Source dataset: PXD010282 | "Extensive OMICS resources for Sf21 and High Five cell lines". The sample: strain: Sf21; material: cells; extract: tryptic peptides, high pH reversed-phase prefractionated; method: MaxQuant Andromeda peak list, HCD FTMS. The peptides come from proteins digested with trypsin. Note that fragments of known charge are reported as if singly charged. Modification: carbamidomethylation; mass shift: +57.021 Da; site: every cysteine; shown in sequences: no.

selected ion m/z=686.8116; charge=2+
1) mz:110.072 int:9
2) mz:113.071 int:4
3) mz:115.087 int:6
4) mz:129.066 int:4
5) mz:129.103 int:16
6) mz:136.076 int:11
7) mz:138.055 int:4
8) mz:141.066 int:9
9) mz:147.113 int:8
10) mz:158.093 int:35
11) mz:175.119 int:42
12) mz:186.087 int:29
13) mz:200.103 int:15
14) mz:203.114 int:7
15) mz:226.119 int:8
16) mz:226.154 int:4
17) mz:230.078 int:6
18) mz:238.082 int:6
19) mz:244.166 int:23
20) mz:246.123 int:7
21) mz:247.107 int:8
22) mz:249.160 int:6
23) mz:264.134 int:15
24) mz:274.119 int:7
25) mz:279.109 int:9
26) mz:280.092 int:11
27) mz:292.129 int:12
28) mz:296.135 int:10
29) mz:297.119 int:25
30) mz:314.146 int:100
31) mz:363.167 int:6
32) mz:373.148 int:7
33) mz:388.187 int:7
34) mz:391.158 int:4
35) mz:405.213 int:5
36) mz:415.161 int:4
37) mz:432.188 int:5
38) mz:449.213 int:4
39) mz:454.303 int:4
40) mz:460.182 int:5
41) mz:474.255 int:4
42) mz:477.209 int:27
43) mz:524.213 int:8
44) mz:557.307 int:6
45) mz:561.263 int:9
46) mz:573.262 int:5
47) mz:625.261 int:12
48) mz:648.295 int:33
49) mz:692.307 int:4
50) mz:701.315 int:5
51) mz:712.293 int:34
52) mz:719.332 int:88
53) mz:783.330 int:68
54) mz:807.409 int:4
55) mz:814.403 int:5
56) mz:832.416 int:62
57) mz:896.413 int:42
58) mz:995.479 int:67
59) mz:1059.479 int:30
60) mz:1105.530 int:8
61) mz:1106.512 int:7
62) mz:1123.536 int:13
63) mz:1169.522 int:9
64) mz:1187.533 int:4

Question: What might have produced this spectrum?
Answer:
  NAQYIASTSM(ox)DR | 99%

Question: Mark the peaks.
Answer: [(136.076, "immonium Y"), (158.093, "a2"), (175.119, "y1"), (186.087, "b2"), (200.103, "AQ internal"), (264.134, "QY-CO internal"), (292.129, "QY internal"), (296.135, "b3-H2O"), (297.119, "b3-NH3"), (314.146, "b3"), (363.167, "AQY internal"), (405.213, "QYI internal"), (449.213, "a4"), (460.182, "b4-NH3"), (477.209, "b4"), (524.213, "y4"), (561.263, "y5-CH4SO"), (573.262, "b5-NH3"), (625.261, "y5"), (648.295, "y6-CH4SO"), (712.293, "y6"), (719.332, "y7-CH4SO"), (783.330, "y7"), (832.416, "y8-CH4SO"), (896.413, "y8"), (995.479, "y9-CH4SO"), (1059.479, "y9"), (1123.536, "y10-CH4SO"), (1169.522, "y10-H2O"), (1187.533, "y10")]

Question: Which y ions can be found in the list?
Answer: y1, y4, y5, y6, y7, y8, y9 and y10.

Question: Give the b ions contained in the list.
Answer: b2, b3 and b4.

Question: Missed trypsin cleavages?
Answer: None.